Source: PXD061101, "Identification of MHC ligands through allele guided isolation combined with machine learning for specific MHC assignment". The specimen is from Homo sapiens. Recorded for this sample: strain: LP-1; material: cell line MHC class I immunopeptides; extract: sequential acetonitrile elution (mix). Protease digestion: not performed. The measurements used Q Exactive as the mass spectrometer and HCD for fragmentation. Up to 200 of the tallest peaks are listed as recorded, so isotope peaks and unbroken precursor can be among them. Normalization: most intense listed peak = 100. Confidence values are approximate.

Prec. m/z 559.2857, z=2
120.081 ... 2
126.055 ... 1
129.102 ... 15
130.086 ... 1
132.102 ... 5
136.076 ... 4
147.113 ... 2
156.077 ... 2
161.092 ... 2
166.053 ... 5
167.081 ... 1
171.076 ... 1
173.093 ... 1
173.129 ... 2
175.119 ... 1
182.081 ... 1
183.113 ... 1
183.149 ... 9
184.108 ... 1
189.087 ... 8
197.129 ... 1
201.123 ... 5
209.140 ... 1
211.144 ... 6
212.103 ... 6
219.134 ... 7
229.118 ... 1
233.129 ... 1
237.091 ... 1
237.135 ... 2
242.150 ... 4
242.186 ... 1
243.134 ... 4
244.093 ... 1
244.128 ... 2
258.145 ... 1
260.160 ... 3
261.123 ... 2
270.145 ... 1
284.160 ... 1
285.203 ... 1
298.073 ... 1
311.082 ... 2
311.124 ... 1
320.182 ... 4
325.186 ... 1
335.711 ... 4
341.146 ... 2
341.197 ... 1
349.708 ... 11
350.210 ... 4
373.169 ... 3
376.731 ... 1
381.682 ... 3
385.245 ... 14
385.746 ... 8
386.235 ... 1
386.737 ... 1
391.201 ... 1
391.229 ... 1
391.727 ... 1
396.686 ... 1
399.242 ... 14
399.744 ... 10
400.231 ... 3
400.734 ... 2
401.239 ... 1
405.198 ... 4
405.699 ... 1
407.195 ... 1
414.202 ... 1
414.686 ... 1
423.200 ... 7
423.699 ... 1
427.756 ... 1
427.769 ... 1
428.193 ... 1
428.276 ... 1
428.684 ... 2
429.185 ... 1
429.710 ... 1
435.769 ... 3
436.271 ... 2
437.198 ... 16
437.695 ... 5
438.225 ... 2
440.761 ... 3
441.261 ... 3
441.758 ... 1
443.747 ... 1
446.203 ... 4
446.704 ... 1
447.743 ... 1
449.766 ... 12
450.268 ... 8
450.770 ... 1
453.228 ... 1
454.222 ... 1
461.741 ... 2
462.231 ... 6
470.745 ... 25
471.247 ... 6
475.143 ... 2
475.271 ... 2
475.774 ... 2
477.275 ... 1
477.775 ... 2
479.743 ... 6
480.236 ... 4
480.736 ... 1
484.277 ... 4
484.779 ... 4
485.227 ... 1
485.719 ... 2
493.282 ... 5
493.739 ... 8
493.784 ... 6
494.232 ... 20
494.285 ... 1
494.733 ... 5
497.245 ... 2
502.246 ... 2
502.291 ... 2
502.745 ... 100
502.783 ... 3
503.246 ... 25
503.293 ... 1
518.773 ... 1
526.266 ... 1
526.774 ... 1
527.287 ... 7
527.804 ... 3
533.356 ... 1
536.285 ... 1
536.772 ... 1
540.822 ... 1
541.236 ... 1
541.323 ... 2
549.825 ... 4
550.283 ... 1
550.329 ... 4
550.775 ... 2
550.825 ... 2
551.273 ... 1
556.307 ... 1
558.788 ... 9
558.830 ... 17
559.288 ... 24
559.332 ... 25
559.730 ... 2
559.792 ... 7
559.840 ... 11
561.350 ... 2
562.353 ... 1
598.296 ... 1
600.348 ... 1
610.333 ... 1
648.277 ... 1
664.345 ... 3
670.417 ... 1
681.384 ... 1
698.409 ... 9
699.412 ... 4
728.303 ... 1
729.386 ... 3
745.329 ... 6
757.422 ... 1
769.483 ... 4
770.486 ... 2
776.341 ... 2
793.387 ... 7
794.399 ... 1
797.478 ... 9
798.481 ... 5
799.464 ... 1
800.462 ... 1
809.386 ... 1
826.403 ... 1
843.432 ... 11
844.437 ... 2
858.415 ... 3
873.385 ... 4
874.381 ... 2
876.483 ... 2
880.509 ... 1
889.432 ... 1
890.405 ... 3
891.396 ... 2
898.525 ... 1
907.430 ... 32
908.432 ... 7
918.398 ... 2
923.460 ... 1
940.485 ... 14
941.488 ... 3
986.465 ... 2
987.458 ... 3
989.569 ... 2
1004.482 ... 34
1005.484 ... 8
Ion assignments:
132.10  y1
183.15  a2
184.11  int(PN-28)
211.14  b2
212.10  int(PN)
242.15  y2-18
243.13  y2-17
244.09  int(NE)
260.16  y2
325.19  b3
341.15  int(PNE)
407.20  y3
429.71  b7^2
470.75  y8-64^2
471.25  y8-64^2 M+1
485.23  b8-17^2
493.74  b8^2
494.23  y8-17^2
494.73  y8-17^2 M+1
497.25  int(PNER)
502.75  y8^2
503.25  y8^2 M+1
527.29  precursor-64^2
550.28  precursor-18^2
550.78  precursor-17^2
551.27  precursor-17^2 M+1
559.29  precursor^2
559.79  precursor^2 M+1
598.30  int(PNERT)
600.35  y5-64
610.33  b5
664.35  y5
729.39  y6-64
745.33  int(PNERTM[Oxidation])
793.39  y6
843.43  y7-64
844.44  y7-64 M+1
858.42  b7
890.41  y7-17
907.43  y7
908.43  y7 M+1
940.49  y8-64
941.49  y8-64 M+1
986.47  b8
987.46  y8-17
1004.48  y8
1005.48  y8 M+1
Call: IPNERTM[Oxidation]QL
Match confidence: 0.99
Alternatives: -
PTMs: oxidation on M7
Formula: C46H80N14O16S
Monoisotopic mass: 1116.5597 Da
Mass error: -2.6 ppm
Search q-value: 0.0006
Taxon: Homo sapiens
Precursor neutral mass: 1116.557 Da
Order not shown by the fragments: none